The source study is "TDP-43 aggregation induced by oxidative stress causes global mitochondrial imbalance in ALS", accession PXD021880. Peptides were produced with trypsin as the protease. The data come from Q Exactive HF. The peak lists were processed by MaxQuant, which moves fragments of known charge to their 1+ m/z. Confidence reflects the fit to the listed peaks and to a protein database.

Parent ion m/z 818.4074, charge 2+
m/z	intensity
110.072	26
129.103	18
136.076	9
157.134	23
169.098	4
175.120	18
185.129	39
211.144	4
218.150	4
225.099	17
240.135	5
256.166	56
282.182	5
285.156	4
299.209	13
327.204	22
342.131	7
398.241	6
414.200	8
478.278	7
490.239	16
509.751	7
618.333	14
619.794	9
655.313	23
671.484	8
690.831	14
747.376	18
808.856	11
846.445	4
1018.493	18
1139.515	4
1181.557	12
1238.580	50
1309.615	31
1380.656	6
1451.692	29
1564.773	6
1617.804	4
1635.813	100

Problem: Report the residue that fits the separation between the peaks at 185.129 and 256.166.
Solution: A gap of 71.037 fits alanine (A), residue mass 71.037.

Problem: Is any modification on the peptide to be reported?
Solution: Yes. Present: carbamidomethylation on D8.

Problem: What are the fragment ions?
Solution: y1 +R 175.120; y4 +NNS 490.239; y6 +EK 747.376; y7 +V 846.445; y8^2+ +D[Carbamidomethyl] 509.751; y9 +Y 1181.557; y10 +G 1238.580; y10^2+ 619.794; y11 +A 1309.615; y11^2+ 655.313; y12 +A 1380.656; y12^2+ 690.831; y13 +A 1451.692; y14 +L 1564.773; b2 +AL 185.129; b3 +A 256.166; b4 +A 327.204; b5 +A 398.241; b7 +GY 618.333; b10 +D[Carbamidomethyl]VE 1018.493; a2 157.134; a4 299.209; parent 1635.813; imm(Y) 136.076

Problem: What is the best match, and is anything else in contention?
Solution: ALAAAGYD[Carbamidomethyl]VEKNNSR
Reliability: 0.90

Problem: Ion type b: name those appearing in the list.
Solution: b2, b3, b4, b5, b7 and b10.